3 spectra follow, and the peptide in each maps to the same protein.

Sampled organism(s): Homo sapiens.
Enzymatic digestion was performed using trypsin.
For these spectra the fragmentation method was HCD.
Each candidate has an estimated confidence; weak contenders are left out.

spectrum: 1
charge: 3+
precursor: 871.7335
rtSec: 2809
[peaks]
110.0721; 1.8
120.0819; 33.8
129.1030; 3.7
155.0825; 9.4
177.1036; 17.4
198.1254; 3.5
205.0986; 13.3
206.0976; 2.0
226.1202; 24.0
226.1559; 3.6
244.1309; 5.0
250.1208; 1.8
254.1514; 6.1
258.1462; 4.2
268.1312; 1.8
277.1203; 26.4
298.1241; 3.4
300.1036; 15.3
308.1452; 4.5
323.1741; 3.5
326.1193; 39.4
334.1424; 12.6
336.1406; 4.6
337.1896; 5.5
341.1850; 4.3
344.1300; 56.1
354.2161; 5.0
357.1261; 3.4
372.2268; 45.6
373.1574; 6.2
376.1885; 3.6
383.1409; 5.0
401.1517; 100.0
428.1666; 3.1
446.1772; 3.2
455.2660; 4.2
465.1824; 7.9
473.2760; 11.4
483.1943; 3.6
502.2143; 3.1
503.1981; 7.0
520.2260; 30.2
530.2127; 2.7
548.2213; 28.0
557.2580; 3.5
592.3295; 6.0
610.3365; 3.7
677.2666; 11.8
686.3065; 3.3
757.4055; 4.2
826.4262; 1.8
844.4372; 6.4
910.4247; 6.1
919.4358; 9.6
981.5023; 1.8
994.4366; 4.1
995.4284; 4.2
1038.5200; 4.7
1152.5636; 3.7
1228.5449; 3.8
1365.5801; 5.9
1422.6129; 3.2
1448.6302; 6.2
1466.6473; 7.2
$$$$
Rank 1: (-17.03)-QTMGFEVPGVSSEENGHSFHTPQK
How sure: 99%
Matched peaks:
y3	372.2268
y4	473.2760
y5	610.3365
y6	757.4055
y7	844.4372
y8	981.5023
y9	1038.5200
y10	1152.5636
y17^2	919.4358
b3	344.1300
b4	401.1517
b5	548.2213
b6	677.2666
y1-H2O	129.1030
y2-NH3	258.1462
y3-H2O	354.2161
y4-H2O	455.2660
y5-H2O	592.3295
y7-H2O	826.4262
y17-H2O^2	910.4247
b3-H2O	326.1193
b4-H2O	383.1409
b5-H2O	530.2127
a4	373.1574
a5	520.2260
int(PG)	155.0825
int(GF-CO)	177.1036
int(PQ-CO)	198.1254
int(GF)	205.0986
int(PQ)	226.1202
int(GVS)	244.1309
int(VPG)	254.1514
int(FE)	277.1203
int(GFE)	334.1424
int(MGF)	336.1406
int(PGVS)	341.1850
int(FEV)	376.1885
int(MGFE)	465.1824
int(PGVSSE)	557.2580
imm. H	110.0721
imm. F	120.0819

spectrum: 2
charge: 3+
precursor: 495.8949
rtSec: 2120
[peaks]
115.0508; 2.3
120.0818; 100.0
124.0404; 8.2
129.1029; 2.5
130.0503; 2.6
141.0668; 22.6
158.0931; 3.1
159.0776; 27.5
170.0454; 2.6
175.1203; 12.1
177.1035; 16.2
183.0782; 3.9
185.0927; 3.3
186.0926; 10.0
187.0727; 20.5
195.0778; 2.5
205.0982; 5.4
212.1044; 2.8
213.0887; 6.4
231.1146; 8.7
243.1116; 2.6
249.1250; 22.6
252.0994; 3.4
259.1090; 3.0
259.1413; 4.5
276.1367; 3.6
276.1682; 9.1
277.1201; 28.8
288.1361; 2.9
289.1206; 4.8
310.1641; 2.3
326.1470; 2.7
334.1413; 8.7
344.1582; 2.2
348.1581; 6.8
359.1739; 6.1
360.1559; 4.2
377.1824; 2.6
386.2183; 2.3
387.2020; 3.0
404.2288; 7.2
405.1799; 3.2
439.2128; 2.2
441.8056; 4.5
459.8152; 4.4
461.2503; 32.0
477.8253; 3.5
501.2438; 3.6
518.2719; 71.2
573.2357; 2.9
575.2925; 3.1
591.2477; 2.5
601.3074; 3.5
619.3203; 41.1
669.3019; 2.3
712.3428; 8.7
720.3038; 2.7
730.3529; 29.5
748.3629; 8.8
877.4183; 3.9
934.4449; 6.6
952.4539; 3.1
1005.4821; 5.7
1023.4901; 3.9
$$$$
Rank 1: GEFEAGFETGGQTR
How sure: 99%
Matched peaks:
y1	175.1203
y2	276.1682
y3	404.2288
y4	461.2503
y5	518.2719
y6	619.3203
y6^2	310.1641
y7	748.3629
y9	952.4539
y10	1023.4901
b2	187.0727
b3	334.1413
b6	591.2477
y1-NH3	158.0931
y2-NH3	259.1413
y3-H2O	386.2183
y3-NH3	387.2020
y5-NH3	501.2438
y6-H2O	601.3074
y7-H2O	730.3529
y8-H2O	877.4183
y8-H2O^2	439.2128
y9-H2O	934.4449
y10-H2O	1005.4821
b6-H2O	573.2357
b7-H2O	720.3038
a2	159.0776
int(GG)	115.0508
int(GF-CO)	177.1035
int(GF)	205.0982
int(GGQ)	243.1116
int(EF-CO)	249.1250
int(EF-H2O)	259.1090
int(AGF)	276.1367
int(EF)	277.1201
int(TGGQ)	344.1582
int(FEA)	348.1581
int(FEAG)	405.1799
imm. F	120.0818

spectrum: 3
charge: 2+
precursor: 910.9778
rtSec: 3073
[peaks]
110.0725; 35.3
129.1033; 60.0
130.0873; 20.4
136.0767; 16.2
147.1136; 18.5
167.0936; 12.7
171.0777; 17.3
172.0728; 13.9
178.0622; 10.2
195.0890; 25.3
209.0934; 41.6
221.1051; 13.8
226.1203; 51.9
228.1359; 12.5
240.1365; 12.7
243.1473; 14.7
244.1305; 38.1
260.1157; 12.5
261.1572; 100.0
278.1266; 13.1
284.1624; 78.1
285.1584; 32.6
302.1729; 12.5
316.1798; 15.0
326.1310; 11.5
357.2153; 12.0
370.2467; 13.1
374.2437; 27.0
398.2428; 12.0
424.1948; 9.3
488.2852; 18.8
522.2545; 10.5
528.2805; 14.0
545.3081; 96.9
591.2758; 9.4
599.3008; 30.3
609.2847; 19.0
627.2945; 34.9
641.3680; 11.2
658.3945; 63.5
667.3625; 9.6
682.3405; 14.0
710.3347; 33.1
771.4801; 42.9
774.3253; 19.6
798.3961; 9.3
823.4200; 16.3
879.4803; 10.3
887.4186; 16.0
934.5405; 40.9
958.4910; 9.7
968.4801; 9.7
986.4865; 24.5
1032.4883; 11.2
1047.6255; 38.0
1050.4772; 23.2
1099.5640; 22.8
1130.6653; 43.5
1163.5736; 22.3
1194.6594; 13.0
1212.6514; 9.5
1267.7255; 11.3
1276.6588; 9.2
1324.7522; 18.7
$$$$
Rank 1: STLMGHM(+15.99)LYLLGNINK
How sure: 99%
Matched peaks:
y1	147.1136
y2	261.1572
y3	374.2437
y4	488.2852
y5	545.3081
y6	658.3945
y7	771.4801
y8	934.5405
y9	1047.6255
y10	1194.6594
b3	302.1729
b6	627.2945
b7	774.3253
b8	887.4186
b9	1050.4772
b10	1163.5736
b11	1276.6588
y1-H2O	129.1033
y1-NH3	130.0873
y2-H2O	243.1473
y2-NH3	244.1305
y3-NH3	357.2153
y5-NH3	528.2805
y6-NH3	641.3680
y10-CH4SO	1130.6653
y11-CH4SO	1267.7255
y12-CH4SO	1324.7522
b2-H2O	171.0777
b3-H2O	284.1624
b6-H2O	609.2847
b7-CH4SO	710.3347
b8-CH4SO	823.4200
b9-CH4SO	986.4865
b10-CH4SO	1099.5640
b11-CH4SO	1212.6514
a6	599.3008
int(GH-CO)	167.0936
int(GN)	172.0728
int(GH)	195.0890
int(NI)	228.1359
int(LGN)	285.1584
int(MGH)	326.1310
int(LLGN)	398.2428
int(M(+15.99)LY)	424.1948
imm. H	110.0725
imm. Y	136.0767

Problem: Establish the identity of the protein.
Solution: HBS1-like protein (HBS1L, Q9Y450).

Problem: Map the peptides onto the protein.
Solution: QTMGFEVPGVSSEENGHSFHTPQK (172-195), STLMGHMLYLLGNINK (274-289), GEFEAGFETGGQTR (374-387).

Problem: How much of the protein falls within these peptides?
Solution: Coverage: 54 of 684 residues, 8%.